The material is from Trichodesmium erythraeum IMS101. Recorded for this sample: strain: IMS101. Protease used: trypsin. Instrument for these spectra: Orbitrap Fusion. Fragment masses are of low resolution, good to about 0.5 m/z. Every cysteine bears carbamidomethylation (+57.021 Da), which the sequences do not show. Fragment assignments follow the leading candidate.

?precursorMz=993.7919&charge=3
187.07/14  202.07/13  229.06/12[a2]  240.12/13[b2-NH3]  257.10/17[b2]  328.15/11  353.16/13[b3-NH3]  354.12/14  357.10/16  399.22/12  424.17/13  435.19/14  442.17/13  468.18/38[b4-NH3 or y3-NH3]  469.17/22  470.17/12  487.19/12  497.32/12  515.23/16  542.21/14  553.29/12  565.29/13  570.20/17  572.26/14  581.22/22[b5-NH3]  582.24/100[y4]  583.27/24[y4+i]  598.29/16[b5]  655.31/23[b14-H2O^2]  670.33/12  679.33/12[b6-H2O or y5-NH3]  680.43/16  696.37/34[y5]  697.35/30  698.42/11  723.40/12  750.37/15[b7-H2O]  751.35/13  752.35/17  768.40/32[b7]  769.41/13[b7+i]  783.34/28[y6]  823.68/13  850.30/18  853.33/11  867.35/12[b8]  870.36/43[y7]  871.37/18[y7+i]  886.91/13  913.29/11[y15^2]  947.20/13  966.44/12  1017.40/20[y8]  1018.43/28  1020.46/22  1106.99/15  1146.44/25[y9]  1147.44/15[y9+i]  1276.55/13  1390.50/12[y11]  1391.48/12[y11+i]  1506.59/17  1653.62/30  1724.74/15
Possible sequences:
#1 QQIDLVAVSGGSTAFDDEEFSSNPYRF, confident
Modified residues: none | Formula: C131H191N33O47 | Calculated mass: 2978.3570 Da | Mass error: -1.1 ppm | Bonds covered: 12 of 26 | Protein: RNAse R (Tery_1511, Q115M8) | Position in protein: 740-766 | Neutral mass: 2978.354 Da | Residues whose order the peaks leave open: I3-L5, V6-A7, S9-S12, T13-D16, D17-E18, P24-F27